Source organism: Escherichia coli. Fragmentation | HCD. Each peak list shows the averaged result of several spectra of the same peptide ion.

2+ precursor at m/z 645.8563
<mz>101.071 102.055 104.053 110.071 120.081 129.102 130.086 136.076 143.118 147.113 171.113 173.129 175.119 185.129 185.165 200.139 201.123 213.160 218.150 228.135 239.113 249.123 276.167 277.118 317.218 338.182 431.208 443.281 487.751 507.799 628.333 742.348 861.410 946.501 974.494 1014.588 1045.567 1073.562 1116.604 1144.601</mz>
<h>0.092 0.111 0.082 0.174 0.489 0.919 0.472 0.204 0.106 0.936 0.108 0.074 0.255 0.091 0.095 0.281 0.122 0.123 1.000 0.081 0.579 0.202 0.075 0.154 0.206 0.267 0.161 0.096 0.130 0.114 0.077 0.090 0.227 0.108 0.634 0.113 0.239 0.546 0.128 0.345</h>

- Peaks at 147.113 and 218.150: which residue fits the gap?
  The step is 71.037; alanine (A) has residue mass 71.037 and matches it.

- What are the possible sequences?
  FEEERVALVAK
Certainty: 0.99

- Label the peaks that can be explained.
  Imm-E 102.055; Imm-F 120.081; y1-18 129.102; y1-17 130.086; int(VA-28) 143.118; y1 147.113; int(VA) 171.113; int(AL) 185.129; int(LV-28) 185.165; y2-18 200.139; y2-17 201.123; int(LV) 213.160; y2 218.150; a2 249.123; b2 277.118; y3 317.218; b7(2+) 431.208; y8(2+) 443.281; b8(2+) 487.751; y9(2+) 507.799; b7 861.410; a8 946.501; b8 974.494; y9 1014.588; a9 1045.567; b9 1073.562; a10 1116.604; b10 1144.601

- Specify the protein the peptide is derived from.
  Elongation factor Ts (tsf, P0A6P1), residues 115 to 125.

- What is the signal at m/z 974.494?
  The m/z 974.494 peak is b8, meaning the first 8 residues (FEEERVAL), charge 1+.

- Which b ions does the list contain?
  b2, b7, b8, b9 and b10.

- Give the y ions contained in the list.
  y1, y2, y3, y8 and y9.